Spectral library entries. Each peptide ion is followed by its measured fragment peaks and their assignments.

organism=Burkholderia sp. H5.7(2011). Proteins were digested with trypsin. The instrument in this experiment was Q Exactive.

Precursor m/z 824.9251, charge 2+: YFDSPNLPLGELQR
120.081 16% immonium F
129.103 16%
136.076 42% immonium Y
157.133 12%
159.091 13%
175.119 19% y1
185.129 12%
212.104 15% internal PN
216.098 8%
242.150 14% internal LQ
283.144 34% a2
311.139 14% b2
325.186 9% internal PNL
337.188 11%
389.217 7%
413.240 4% internal LGEL
416.260 8% y3
426.164 18% b3
568.823 8% y10++
602.323 10% y5
640.314 9%
812.464 100% y7
814.941 22%
815.450 26%
860.894 4%
866.475 8%
925.537 11% y8
933.488 21%
1004.507 8%
1039.578 10% y9
1107.604 7%
1136.647 47% y10
1148.554 10%
1180.576 14%
1182.543 8%
1223.675 14% y11
1248.640 37%
1319.648 8%
1338.707 21% y12
1408.691 9%
ID confidence: confident, 99%

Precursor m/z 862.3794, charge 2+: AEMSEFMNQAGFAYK
120.081 18% immonium F
129.102 21% y1-H2O
130.087 10% y1-NH3
136.076 12% immonium Y
147.113 27% y1
155.082 7%
173.092 42% a2
175.120 9%
191.085 7% internal MS-CO
201.069 7% internal MS-H2O
201.087 100% b2
215.139 6%
217.081 13% internal SE
219.080 12% internal MS
276.135 11% internal AGF
310.176 34% y2
330.112 21%
332.127 17% b3
348.117 13%
364.151 10% internal SEF
381.213 30% y3
399.151 11%
401.149 12% b4-H2O
419.161 10% b4
495.193 8% internal MSEF
528.283 19% y4
530.195 11% b5-H2O
585.303 46% y5
632.248 7%
656.341 43% y6
767.372 13% y7-NH3
784.398 16% y7
853.429 7%
881.417 9% y8-NH3
898.441 67% y8
1029.484 66% y9
1176.552 72% y10
1305.597 27% y11
1392.620 39% y12
1523.648 10%
ID confidence: confident, 99%

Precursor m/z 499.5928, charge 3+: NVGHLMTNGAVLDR
110.071 17% immonium H
129.102 14%
141.102 19%
169.097 16%
175.119 67% y1
186.124 49% a2
195.088 29% internal GH
199.180 21%
214.118 10% b2
254.149 8%
270.179 9%
273.119 14% y2-NH3
290.144 19% y2
303.670 13%
305.699 9%
306.200 10%
308.171 21% internal GHL
386.201 10% y3-NH3
403.229 100% y3
408.197 14% b4
442.281 9%
456.279 11%
502.297 94% y4
513.337 14%
521.283 18% b5
573.335 18% y5
594.296 11%
610.391 27%
611.395 31%
612.406 14%
630.355 36% y6
652.324 8% b6
735.355 8% b7-H2O
744.406 16% y7
772.385 14%
773.289 38%
845.440 9% y8
924.427 10% b9
976.476 11% y9
1089.562 8% y10
ID confidence: confident, 99%

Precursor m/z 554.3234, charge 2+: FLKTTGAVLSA
84.081 19% immonium K-NH3
86.097 100% immonium L/I
90.055 6% y1
120.081 20% immonium F
129.102 26%
131.081 3%
159.076 9% y2-H2O
173.128 7% internal LS-CO
177.086 78% y2
186.124 3%
200.139 5%
201.123 21% internal LS
213.160 3% internal VL
228.134 3% internal GAV
230.113 2% internal TGA
233.163 12% a2
261.160 2% b2
272.160 6% y3-H2O
290.171 8% y3
303.650 3%
303.690 2%
331.158 5% internal TTGA
395.742 2%
412.219 3%
430.229 5%
459.254 12%
540.313 2%
558.321 25%
572.337 2%
648.362 2% b6
653.393 3%
671.402 7%
701.393 2% b7-H2O
719.405 27% b7
790.474 3% a8
800.464 7% b8-H2O
818.475 35% b8
832.469 5%
847.484 3% y9
932.563 2%
ID confidence: confident, 98%

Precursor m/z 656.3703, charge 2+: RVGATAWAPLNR
110.072 8%
112.087 7% immonium R-NH3
120.081 12%
129.103 9%
157.109 7% y1-H2O
157.134 5%
158.093 5% y1-NH3
175.119 35% y1
185.129 5%
223.156 10%
251.150 8%
272.135 9% y2-NH3
407.224 4% b8++
458.252 6%
465.250 6%
482.272 15% y4-NH3
499.301 6% y4
556.321 5% b6
612.279 7%
634.357 16%
639.340 4%
647.357 14% prec-H2O++
647.855 100% prec-NH3++
700.380 7%
742.396 7% b7
756.420 6% y6
785.445 11% a8
796.416 5% b8-NH3
813.437 34% b8
815.413 6%
854.408 6%
928.502 5% y8
1023.582 6% b10
1027.483 7%
1056.557 10% y10
1061.528 9%
1109.605 4%
1137.621 13% b11
1155.631 15% y11
1252.696 6%
ID confidence: confident, 99%

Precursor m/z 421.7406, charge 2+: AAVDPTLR
70.066 11% immonium P
72.081 58% immonium V
84.045 2%
84.081 8%
86.097 20% immonium L/I
87.055 2%
101.071 3%
110.071 2%
113.071 2%
115.087 38% a2
120.081 5%
129.102 12%
136.076 11%
143.082 32% b2
143.118 36% internal AV-CO
147.113 2%
158.093 2% y1-NH3
171.113 5% internal AV
175.119 17% y1
187.108 5% internal VD-CO
197.129 6%
207.112 2%
209.155 6%
215.101 10% internal VD
242.150 5% b3
243.655 18% y4++
272.160 10%
286.142 2% internal AVD
303.683 2%
360.198 2%
389.247 2% y3
468.291 2% y4-H2O
469.279 5% y4-NH3
486.303 100% y4
543.324 27%
601.332 20% y5
609.297 2%
674.380 2%
680.327 2%
700.389 10%
ID confidence: confident, 99%